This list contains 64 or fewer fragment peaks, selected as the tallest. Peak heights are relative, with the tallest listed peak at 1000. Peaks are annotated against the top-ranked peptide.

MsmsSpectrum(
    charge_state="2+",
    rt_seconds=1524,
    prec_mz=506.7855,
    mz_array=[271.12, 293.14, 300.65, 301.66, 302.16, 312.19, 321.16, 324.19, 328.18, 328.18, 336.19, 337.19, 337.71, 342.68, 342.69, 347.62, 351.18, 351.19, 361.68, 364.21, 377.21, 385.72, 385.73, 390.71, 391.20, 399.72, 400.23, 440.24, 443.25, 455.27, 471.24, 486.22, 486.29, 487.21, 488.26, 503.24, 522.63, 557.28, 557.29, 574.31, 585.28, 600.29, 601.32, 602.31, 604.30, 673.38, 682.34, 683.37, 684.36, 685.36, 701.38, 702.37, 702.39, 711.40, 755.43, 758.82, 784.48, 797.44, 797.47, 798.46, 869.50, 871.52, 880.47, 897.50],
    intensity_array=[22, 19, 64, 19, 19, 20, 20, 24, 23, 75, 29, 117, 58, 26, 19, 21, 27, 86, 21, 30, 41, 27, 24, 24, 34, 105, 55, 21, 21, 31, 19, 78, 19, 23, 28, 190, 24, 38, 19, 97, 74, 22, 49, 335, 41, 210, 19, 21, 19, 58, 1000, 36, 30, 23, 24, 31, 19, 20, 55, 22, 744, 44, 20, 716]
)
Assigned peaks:
y3: 312.19
y7: 797.47
b4: 503.24
b5: 602.31
b5++: 301.66
b6: 701.38
b6++: 351.19
b7++: 399.72
b8: 897.50
b4-NH3: 486.22
b5-NH3: 585.28
b5-NH3++: 293.14
b6-H2O: 683.37
b6-NH3: 684.36
b6-NH3++: 342.68
b7-H2O++: 390.71
b7-NH3++: 391.20
b8-NH3: 880.47
b8-H2O++: 440.24
a5: 574.31
a6: 673.38
a8: 869.50
internal-MRVV: 486.29
internal-TMRV: 488.26
Match: NTMRVVPVP
Probability correct: 98%
Modifications: none
Calculated monoisotopic mass: 1011.5535 Da
Error: +2.9 ppm
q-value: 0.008
Source protein: Pyruvate kinase PKM (Pkm, P52480)
Location: 523-531
Organism: Mus musculus
Order not fixed by the main ion series: N1-T2, M3-R4

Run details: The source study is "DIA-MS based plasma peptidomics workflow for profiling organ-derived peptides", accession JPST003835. Material from Mus musculus was analysed. Conditions of this sample: material: cerebellum; extract: endogenous peptide extract. These peptides were analyzed without prior protease digestion. Instrument for these spectra: timsTOF HT.